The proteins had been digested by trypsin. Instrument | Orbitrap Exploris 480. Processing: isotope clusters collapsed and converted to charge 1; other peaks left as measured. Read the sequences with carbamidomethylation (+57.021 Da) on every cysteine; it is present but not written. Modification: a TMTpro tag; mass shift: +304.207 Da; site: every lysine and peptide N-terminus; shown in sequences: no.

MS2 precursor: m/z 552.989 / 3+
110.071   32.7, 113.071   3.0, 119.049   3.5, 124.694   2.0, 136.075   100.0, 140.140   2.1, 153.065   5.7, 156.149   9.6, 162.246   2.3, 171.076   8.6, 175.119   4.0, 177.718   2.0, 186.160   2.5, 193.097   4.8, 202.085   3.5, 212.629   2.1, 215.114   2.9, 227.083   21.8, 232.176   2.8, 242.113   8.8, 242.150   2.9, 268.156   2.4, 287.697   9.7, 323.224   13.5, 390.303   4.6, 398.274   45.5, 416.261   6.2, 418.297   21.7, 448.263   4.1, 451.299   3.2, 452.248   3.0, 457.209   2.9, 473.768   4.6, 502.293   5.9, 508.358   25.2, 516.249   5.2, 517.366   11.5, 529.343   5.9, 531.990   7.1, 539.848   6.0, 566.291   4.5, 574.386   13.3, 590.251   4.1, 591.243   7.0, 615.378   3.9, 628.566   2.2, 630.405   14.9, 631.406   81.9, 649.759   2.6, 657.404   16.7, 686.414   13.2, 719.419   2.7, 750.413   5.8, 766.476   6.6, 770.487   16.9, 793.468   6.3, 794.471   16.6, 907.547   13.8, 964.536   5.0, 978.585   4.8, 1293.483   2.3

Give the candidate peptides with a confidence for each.
M[+15.9949]NIAHLQLALGR
How sure: 0.99
Other contenders: none close

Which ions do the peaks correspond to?
175.119 -> y(1), 416.261 -> y(4), 529.343 -> y(5), 657.404 -> y(6), 770.487 -> y(7), 907.547 -> y(8), 978.585 -> y(9), 452.248 -> b(1), 566.291 -> b(2), 750.413 -> b(4), 215.114 -> y(2)-NH3, 502.293 -> b(2)-CH4SO, 615.378 -> b(3)-CH4SO, 686.414 -> b(4)-CH4SO, 110.071 -> imm(H)

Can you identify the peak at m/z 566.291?
The ion at m/z 566.291 is b(2), corresponding to the first 2 residues (MN), charge 1+.

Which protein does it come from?
G-protein-signaling modulator 1 (Gpsm1, Q9R080), residues 370 to 381.